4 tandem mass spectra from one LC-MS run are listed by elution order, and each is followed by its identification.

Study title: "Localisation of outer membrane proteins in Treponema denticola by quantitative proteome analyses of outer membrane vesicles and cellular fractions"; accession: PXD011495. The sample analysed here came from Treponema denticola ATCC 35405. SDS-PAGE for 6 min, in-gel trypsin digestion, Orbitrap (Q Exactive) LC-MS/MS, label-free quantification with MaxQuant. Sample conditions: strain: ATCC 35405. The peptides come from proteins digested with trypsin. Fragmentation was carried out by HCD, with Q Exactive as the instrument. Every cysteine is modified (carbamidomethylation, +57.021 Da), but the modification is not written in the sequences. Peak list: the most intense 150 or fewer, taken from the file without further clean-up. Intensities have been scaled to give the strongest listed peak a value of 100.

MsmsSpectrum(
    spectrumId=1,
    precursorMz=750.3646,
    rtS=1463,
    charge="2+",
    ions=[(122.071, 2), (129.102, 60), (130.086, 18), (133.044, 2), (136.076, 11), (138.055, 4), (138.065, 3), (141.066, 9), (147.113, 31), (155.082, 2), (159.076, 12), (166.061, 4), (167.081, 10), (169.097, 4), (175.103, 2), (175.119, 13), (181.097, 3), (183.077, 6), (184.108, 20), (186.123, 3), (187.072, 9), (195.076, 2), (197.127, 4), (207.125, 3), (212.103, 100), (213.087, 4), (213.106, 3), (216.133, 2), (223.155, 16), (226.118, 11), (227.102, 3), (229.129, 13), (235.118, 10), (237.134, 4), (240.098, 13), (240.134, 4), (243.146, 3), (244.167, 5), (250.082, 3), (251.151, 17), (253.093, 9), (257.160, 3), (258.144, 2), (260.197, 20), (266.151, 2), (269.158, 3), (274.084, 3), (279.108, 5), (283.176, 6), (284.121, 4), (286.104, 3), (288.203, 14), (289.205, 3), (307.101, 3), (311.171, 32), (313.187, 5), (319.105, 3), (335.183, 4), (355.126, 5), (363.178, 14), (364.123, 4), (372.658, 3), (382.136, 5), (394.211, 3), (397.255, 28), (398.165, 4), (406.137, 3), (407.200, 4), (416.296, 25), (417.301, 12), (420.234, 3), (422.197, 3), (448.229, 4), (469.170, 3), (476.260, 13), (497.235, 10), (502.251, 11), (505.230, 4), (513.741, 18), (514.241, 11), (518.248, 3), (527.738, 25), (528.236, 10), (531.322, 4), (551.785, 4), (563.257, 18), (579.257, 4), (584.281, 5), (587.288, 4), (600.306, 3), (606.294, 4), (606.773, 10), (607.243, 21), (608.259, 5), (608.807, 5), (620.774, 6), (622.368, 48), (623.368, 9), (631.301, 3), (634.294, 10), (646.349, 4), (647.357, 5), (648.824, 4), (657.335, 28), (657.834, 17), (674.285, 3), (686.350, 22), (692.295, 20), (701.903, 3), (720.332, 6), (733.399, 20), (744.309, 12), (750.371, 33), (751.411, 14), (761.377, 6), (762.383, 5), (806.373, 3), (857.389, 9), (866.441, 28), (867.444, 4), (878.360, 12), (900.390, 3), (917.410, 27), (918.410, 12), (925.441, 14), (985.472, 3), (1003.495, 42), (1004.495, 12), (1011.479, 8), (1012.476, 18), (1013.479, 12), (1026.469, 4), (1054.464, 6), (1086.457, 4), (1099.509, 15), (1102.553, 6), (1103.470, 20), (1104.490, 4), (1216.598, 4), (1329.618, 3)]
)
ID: GEPNVHDEPQHIK
Confidence: 99%
Other contenders: none close
Formula: C64H98N20O22; Calculated monoisotopic mass: 1498.7165 Da
Ion assignments: 129.10 y1-H2O; 130.09 y1-NH3; 147.11 y1; 159.08 a2; 187.07 b2; 260.20 y2; 284.12 b3; 311.17 PNV internal; 363.18 PQH internal; 364.12 HDE-H2O internal; 382.14 HDE internal; 397.26 y3; 398.17 b4; 448.23 PNVH internal; 476.26 PQHI internal; 497.24 b5; 502.25 y8^2; 551.79 y9^2; 563.26 PNVHD internal; 608.81 y10^2; 620.77 b11^2; 622.37 y5; 623.37 y5 iso1; 634.29 b6; 648.82 y11-NH3^2; 657.34 y11^2; 657.83 y11^2 iso1; 692.30 PNVHDE internal; 733.40 y6-H2O; 866.44 y7; 867.44 y7 iso1; 878.36 b8; 985.47 y8-H2O; 1003.50 y8; 1004.50 y8 iso1; 1086.46 b10-NH3; 1102.55 y9; 1103.47 b10; 1216.60 y10

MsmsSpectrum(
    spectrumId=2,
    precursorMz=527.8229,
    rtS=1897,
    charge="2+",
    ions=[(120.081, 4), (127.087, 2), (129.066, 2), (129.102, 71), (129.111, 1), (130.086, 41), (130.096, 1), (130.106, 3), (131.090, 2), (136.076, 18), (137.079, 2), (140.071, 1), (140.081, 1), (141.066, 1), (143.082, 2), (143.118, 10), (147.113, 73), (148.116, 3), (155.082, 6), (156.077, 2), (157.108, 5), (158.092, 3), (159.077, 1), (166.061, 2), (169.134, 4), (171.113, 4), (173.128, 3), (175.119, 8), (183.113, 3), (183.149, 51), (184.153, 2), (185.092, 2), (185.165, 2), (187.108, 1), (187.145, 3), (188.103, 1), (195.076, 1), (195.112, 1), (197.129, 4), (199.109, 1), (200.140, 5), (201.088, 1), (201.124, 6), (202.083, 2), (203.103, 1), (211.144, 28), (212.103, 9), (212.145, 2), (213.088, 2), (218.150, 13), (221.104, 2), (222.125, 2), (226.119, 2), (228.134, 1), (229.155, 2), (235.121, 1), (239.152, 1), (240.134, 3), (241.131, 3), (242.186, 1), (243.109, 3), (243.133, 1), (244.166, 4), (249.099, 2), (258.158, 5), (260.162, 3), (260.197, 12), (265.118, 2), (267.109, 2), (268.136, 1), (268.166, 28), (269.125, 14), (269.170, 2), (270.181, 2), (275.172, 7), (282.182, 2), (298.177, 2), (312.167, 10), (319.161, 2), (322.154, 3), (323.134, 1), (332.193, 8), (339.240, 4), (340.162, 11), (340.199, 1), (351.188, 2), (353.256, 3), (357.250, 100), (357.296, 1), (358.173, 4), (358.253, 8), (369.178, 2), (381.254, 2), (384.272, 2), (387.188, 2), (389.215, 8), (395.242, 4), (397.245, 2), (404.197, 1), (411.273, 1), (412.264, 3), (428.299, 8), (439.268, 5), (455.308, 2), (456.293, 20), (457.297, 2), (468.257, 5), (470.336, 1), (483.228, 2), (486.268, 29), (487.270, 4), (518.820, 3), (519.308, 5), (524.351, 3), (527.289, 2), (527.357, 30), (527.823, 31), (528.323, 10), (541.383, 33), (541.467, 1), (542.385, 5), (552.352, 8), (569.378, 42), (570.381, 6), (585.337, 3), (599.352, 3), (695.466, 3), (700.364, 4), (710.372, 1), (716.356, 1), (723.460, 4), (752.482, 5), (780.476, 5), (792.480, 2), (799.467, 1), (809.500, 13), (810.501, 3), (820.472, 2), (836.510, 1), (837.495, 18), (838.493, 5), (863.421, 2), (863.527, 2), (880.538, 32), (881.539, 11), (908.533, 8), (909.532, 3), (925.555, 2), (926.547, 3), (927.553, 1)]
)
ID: RVTVIPGGGAK
Confidence: 98%
Other contenders: none close
Formula: C46H83N15O13; Calculated monoisotopic mass: 1053.6295 Da
Ion assignments: 129.10 y1-H2O; 129.11 a1; 130.09 y1-NH3; 131.09 y1-NH3 iso1; 147.11 y1; 148.12 y1 iso1; 195.11 y5^2; 200.14 y2-H2O; 201.12 y2-NH3; 212.10 PGG internal; 218.15 y2; 235.12 y6-NH3^2; 239.15 b2-NH3; 243.11 GGGA internal; 268.17 IPG internal; 269.13 PGGG internal; 269.17 IPG internal iso1; 275.17 y3; 332.19 y4; 340.16 PGGGA internal; 340.20 b3-NH3; 389.22 y5; 428.30 a4; 439.27 b4-NH3; 456.29 b4; 457.30 b4 iso1; 486.27 y6; 487.27 y6 iso1; 518.82 p-H2O^2; 519.31 p-NH3^2; 527.82 p^2; 528.32 p^2 iso1; 541.38 a5; 542.39 a5 iso1; 552.35 b5-NH3; 569.38 b5; 570.38 b5 iso1; 599.35 y7; 752.48 a8; 780.48 b8; 799.47 y9; 809.50 a9; 810.50 a9 iso1; 820.47 b9-NH3; 837.50 b9; 838.49 b9 iso1; 880.54 a10; 881.54 a10 iso1; 908.53 b10; 909.53 b10 iso1

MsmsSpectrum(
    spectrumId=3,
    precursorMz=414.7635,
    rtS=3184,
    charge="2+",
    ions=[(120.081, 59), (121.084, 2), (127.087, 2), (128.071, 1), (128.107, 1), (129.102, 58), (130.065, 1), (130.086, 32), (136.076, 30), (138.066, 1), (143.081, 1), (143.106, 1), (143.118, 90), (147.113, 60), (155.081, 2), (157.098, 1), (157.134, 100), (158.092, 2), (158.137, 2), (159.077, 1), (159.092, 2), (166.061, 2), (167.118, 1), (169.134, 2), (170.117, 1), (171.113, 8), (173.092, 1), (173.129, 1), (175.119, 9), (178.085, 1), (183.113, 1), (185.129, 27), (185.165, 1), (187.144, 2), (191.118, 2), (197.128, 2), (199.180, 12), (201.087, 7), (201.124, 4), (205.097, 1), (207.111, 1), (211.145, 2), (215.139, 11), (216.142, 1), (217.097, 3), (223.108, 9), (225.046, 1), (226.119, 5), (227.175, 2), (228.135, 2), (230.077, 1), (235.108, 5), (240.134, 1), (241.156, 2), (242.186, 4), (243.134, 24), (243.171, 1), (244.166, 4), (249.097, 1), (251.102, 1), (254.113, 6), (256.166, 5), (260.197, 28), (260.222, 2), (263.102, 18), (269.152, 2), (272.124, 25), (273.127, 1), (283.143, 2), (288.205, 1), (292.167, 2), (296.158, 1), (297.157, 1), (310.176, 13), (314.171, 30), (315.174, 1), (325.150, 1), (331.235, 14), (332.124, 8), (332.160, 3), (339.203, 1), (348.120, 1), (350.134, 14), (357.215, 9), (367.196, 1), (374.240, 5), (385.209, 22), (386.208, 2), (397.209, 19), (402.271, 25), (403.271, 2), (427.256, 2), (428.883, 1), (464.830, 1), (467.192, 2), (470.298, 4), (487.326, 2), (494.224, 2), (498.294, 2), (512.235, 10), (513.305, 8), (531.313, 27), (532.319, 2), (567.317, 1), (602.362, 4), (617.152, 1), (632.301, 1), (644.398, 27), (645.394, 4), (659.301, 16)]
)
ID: ALIEAALK
Confidence: 99%
Other contenders: none close
Formula: C38H69N9O11; Calculated monoisotopic mass: 827.5117 Da
Ion assignments: 129.10 y1-H2O; 130.09 y1-NH3; 147.11 y1; 157.13 a2; 158.14 a2 iso1; 167.12 b2-H2O; 185.13 b2; 242.19 y2-H2O; 243.17 y2-NH3; 254.11 EAA-H2O internal; 256.17 AAL internal; 260.20 y2; 272.12 EAA internal; 273.13 EAA internal iso1; 314.17 IEA internal; 315.17 IEA internal iso1; 331.24 y3; 385.21 IEAA internal; 386.21 IEAA internal iso1; 402.27 y4; 403.27 y4 iso1; 427.26 b4; 470.30 a5; 498.29 b5; 513.31 y5-H2O; 531.31 y5; 532.32 y5 iso1; 644.40 y6

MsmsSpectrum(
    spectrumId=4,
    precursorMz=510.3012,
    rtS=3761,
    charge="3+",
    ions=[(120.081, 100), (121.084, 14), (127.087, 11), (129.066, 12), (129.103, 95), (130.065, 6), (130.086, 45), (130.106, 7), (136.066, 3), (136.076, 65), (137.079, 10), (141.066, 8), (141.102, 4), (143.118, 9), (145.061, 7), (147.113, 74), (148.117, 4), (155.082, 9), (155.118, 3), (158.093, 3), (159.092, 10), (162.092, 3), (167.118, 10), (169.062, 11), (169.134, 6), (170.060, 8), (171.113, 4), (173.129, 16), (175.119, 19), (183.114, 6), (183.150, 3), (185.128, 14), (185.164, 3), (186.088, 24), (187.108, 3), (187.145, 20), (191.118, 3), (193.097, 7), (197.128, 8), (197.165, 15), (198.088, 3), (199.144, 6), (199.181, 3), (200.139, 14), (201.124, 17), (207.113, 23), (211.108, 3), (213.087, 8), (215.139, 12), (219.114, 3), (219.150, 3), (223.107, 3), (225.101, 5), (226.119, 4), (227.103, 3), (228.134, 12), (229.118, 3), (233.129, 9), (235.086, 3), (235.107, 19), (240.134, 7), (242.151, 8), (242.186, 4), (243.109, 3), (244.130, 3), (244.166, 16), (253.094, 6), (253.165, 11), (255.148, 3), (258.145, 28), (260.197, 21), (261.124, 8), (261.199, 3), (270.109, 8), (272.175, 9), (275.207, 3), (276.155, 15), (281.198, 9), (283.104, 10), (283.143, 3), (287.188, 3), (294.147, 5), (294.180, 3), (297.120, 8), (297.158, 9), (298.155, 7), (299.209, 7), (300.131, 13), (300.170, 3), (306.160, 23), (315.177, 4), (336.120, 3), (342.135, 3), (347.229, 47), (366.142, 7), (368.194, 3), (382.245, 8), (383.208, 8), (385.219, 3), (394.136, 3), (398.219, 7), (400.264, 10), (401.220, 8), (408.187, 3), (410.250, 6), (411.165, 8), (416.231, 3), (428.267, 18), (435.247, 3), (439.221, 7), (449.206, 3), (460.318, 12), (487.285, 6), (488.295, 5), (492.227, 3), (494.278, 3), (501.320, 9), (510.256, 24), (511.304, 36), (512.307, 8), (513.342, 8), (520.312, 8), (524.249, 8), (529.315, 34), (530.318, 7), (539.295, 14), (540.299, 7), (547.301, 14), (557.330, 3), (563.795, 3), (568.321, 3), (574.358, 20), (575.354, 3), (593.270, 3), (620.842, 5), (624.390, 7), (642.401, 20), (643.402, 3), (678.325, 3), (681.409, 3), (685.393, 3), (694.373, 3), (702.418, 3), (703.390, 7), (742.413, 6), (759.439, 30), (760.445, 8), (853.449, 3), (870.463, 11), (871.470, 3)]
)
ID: KWITLQGQNISLK
Confidence: 99%
Other contenders: none close
Formula: C70H117N19O19; Calculated monoisotopic mass: 1527.8773 Da
Ion assignments: 129.10 y1-H2O; 130.09 y1-NH3; 130.11 y1-H2O iso1; 147.11 y1; 148.12 y1 iso1; 158.09 b2^2; 159.09 immonium W; 242.19 y2-H2O; 260.20 y2; 261.20 y2 iso1; 287.19 a2; 298.16 b2-NH3; 300.13 GQN internal; 347.23 y3; 383.21 WIT-H2O internal; 401.22 WIT internal; 428.27 b3; 435.25 y8-H2O^2; 460.32 y4; 501.32 a4; 529.32 b4; 530.32 b4 iso1; 557.33 y5-NH3; 574.36 y5; 624.39 b5-H2O; 642.40 b5; 643.40 b5 iso1; 685.39 y6-NH3; 702.42 y6; 742.41 y7-NH3; 759.44 y7; 760.45 y7 iso1; 870.46 y8-NH3; 871.47 y8-NH3 iso1